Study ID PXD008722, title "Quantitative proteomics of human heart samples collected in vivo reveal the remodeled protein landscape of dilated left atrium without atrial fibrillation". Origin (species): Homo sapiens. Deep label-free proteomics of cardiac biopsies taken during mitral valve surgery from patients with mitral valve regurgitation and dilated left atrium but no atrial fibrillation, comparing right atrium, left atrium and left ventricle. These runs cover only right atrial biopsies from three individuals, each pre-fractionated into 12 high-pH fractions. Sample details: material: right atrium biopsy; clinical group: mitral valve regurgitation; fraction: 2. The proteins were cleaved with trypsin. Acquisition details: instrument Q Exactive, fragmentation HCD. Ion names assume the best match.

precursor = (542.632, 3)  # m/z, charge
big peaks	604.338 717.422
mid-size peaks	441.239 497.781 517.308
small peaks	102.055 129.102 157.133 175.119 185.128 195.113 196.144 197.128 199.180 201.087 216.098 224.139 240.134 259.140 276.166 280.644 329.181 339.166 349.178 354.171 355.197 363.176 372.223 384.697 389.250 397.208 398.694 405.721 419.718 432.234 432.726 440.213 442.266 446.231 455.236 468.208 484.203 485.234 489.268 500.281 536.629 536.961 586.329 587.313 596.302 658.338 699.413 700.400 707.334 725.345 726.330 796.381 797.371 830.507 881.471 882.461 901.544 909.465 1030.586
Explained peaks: 175.119 y1 +R | 276.166 y2 +T | 389.250 y3 +L | 517.308 y4 +Q | 604.338 y5 +S | 717.422 y6 +I | 830.507 y7 +L | 901.544 y8 +A | 1030.586 y9 +E | 339.166 b3 +QLD[Dehydrated] | 468.208 b4 +E | 596.302 b5 +K | 725.345 b6 +E | 363.176 b6^2+ | 796.381 b7 +A | 398.694 b7^2+ | 909.465 b8 +L | 455.236 b8^2+ | 259.140 y2-NH3 | 372.223 y3-NH3 | 500.281 y4-NH3 | 586.329 y5-H2O | 587.313 y5-NH3 | 699.413 y6-H2O | 700.400 y6-NH3 | 442.266 y8-H2O^2+ | 224.139 b2-H2O | 707.334 b6-H2O | 354.171 b6-H2O^2+ | 446.231 b8-H2O^2+ | 440.213 a4 | 881.471 a8 | 536.629 prec-H2O^3+ | 536.961 prec-NH3^3+ | 157.133 int. AL-CO | 185.128 int. AL | 201.087 int. EA | 216.098 int. SQ | 329.181 int. KEA | 484.203 int. D[Dehydrated]EKE | 102.055 immonium E
Possible identities:
- QLD[Dehydrated]EKEALISQLTR, moderate, 70%
- QLDE[Dehydrated]KEALISQLTR, very weak, 10%
Observed mass: 1624.874 Da